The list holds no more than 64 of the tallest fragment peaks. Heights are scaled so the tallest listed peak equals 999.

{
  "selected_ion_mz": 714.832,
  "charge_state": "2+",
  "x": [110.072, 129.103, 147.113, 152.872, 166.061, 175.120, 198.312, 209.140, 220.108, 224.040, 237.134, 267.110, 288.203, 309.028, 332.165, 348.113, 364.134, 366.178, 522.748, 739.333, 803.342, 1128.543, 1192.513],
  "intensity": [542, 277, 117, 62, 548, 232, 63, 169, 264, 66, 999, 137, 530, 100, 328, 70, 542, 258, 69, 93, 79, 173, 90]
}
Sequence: VHEFLHEM(ox)NEK
Confidence in the match: moderate
Competing matches: VHEYLHEMNEK (very low)
The fragments do not clearly separate these candidates.
Observed mass: 1427.649 Da
Peaks accounted for for the first candidate: 110.072 [imm H]; 129.103 [y1-H2O]; 147.113 [y1]; 209.140 [a2]; 237.134 [b2]; 366.178 [b3]; 739.333 [y6-CH4SO]; 803.342 [y6]

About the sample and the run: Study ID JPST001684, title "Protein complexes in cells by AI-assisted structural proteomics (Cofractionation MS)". The specimen is from Bacillus subtilis subsp. subtilis str. 168. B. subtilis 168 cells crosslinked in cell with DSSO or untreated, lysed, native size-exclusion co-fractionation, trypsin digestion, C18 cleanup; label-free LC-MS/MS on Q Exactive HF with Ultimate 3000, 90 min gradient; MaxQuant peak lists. Sample conditions: strain: 168. Proteins were digested with trypsin.